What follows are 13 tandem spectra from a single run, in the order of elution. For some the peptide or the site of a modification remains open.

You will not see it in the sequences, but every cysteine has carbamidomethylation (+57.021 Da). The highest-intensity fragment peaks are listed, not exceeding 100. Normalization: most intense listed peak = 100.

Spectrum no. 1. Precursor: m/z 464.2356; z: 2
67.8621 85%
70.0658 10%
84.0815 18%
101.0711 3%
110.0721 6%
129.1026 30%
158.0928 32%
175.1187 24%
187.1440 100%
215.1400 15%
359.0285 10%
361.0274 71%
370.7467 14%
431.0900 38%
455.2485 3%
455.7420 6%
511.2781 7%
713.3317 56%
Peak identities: 175.1187 [y1] | 511.2781 [y4] | 713.3317 [y6] | 215.1400 [b2] | 158.0928 [y1-NH3] | 187.1440 [a2] | 101.0711 [Imm-Q] | 110.0721 [Imm-H]
Proposed peptide: TISDAQHR [low]

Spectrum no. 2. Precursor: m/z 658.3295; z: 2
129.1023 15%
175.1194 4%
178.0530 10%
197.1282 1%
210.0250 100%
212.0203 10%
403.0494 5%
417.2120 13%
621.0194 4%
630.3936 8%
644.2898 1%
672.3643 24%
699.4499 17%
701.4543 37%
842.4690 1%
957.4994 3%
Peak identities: nothing assigned
Proposed peptide: unassigned

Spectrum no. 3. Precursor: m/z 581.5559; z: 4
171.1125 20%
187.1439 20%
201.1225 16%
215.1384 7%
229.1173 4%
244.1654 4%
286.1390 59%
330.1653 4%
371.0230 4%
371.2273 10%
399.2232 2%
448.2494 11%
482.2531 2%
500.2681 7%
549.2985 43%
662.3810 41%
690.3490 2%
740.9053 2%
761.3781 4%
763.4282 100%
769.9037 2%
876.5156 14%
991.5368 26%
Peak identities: nothing assigned
Proposed peptide: no peptide assigned
Several fragments fit a peptide of similar m/z: GLDITLTTTAR (2+), giving 171.1125 [b2] | 286.1390 [b3] | 399.2232 [b4] | 448.2494 [y4] | 500.2681 [b5] | 549.2985 [y5] | 662.3810 [y6] | 763.4282 [y7] | 876.5156 [y8] | 991.5368 [y9]

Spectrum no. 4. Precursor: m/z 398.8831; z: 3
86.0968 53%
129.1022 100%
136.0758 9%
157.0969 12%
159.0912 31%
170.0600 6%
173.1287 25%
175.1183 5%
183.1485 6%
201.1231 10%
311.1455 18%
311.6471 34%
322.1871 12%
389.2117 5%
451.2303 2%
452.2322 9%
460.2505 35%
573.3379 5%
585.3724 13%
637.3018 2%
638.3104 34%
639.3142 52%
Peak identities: nothing assigned
Proposed peptide: no confident match

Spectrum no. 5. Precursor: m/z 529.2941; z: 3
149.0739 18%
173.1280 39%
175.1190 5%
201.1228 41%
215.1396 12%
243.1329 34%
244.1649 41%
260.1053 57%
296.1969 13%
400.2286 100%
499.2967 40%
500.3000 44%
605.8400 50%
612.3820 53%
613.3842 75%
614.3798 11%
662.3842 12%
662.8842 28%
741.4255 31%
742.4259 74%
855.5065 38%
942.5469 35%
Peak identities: nothing assigned
Proposed peptide: unassigned

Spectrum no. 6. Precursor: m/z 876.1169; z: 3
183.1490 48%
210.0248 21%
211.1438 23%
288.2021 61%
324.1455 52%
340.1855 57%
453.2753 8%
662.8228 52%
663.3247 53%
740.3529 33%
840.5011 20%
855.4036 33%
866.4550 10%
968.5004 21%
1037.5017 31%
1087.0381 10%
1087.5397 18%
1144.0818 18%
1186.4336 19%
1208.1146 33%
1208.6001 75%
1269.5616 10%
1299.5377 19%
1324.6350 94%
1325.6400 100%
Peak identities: nothing assigned
Proposed peptide: no peptide assigned

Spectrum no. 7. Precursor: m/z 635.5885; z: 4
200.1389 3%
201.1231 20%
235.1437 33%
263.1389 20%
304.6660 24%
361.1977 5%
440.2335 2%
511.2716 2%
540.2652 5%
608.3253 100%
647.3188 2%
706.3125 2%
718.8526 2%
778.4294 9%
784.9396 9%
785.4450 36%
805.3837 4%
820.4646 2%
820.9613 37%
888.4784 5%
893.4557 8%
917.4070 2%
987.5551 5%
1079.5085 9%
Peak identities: 440.2335 [y4] | 511.2716 [y5] | 608.3253 [y6] | 304.6660 [y6^2+] | 778.4294 [y8] | 893.4557 [y9] | 1079.5085 [y11] | 540.2652 [y11^2+] | 201.1231 [b2] | 888.4784 [b8] | 987.5551 [b9]
Proposed peptide: SILTVDKMVFVNLGEDGLPAAHGR [high]
Calculated mass: 2538.3264 Da; Organism: Pseudomonas putida; Residues whose order the peaks leave open: S1-I2, L3-M8, F10-L13, G14-E15, G17-L18, A21-R24

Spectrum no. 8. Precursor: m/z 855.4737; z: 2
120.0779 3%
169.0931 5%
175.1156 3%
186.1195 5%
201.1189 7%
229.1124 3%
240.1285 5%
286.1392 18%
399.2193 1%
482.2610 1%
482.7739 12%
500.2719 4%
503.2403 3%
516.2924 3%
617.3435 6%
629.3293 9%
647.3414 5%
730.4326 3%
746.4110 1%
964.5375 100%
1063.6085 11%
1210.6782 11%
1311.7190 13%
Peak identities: 175.1156 [y1] | 516.2924 [y4] | 617.3435 [y5] | 730.4326 [y6] | 964.5375 [y8] | 482.7739 [y8^2+] | 1063.6085 [y9] | 1210.6782 [y10] | 1311.7190 [y11] | 286.1392 [b3] | 399.2193 [b4] | 500.2719 [b5] | 647.3414 [b6] | 746.4110 [b7] | 482.2610 [b5-H2O] | 629.3293 [b6-H2O] | 120.0779 [Imm-F]
Proposed peptide: DIGLTFVPHLTPMIR [moderate] / EVGLTFVPHLTPMIR [very low]
Different peptides fit this precursor.

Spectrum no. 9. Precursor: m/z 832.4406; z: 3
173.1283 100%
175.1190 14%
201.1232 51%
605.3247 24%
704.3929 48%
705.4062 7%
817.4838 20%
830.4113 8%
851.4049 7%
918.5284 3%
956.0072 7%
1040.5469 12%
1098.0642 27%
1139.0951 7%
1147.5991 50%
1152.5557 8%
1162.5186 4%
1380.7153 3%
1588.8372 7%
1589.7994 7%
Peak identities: nothing assigned
Proposed peptide: no reliable match

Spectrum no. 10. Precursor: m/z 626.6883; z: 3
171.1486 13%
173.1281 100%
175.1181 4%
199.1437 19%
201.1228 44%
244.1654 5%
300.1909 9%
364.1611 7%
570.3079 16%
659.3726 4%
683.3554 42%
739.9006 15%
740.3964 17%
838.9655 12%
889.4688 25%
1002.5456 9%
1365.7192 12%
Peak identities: 175.1181 [y1] | 889.4688 [y7] | 1002.5456 [y8] | 570.3079 [y9^2+] | 1365.7192 [y11] | 683.3554 [y11^2+] | 739.9006 [y12^2+] | 838.9655 [y14^2+] | 201.1228 [b2] | 300.1909 [b3] | 173.1281 [a2] | 171.1486 [internal VV-CO] | 199.1437 [internal VV] | 364.1611 [internal PEH] | 740.3964 [y12^2+ isotope]
Proposed peptide: TVVVLPEHIGTWLWAR via the M+1 peak [high]
Calculated mass: 1876.0359 Da; Residues whose order the peaks leave open: T1-V2, P6-E7, G10-A15

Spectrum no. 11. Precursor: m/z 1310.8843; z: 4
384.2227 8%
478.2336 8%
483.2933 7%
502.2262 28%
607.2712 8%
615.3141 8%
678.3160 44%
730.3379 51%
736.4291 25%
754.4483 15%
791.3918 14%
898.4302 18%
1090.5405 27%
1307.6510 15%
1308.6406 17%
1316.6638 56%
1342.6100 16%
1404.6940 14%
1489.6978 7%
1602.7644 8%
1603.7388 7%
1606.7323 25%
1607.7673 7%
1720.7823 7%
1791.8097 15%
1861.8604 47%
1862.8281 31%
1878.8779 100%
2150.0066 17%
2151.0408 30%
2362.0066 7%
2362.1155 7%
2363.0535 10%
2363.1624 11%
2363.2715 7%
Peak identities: nothing assigned
Proposed peptide: no confident match

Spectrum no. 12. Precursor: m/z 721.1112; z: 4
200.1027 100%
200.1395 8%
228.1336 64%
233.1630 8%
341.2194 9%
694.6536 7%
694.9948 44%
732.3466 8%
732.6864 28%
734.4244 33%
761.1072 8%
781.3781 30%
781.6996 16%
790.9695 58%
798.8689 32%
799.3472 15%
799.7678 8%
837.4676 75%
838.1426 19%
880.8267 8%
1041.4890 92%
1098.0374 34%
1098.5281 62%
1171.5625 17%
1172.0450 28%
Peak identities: 798.8689 [y14^2+] | 1041.4890 [y18^2+] | 694.6536 [y18^3+] | 1098.0374 [y19^2+] | 732.3466 [y19^3+] | 1171.5625 [y20^2+] | 781.3781 [y20^3+] | 200.1027 [b2] | 341.2194 [internal LNL]
Proposed peptide: AQLNLFLGEWLSHCLACGHELASVR [low]

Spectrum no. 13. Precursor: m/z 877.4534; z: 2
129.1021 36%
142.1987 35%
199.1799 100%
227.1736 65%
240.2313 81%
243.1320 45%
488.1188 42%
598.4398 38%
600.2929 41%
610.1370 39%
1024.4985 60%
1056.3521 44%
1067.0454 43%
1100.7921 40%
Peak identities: nothing assigned
Proposed peptide: no peptide assigned

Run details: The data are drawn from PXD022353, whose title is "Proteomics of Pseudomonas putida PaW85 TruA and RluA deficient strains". Organism of origin: Pseudomonas putida KT2440. Sample conditions: strain: PaW85 (KT2440 isogenic); material: whole cells; genotype: wild type; medium: M9 glucose + casamino acids; time: mid-log phase. Digested with trypsin. Measured on LTQ Orbitrap XL.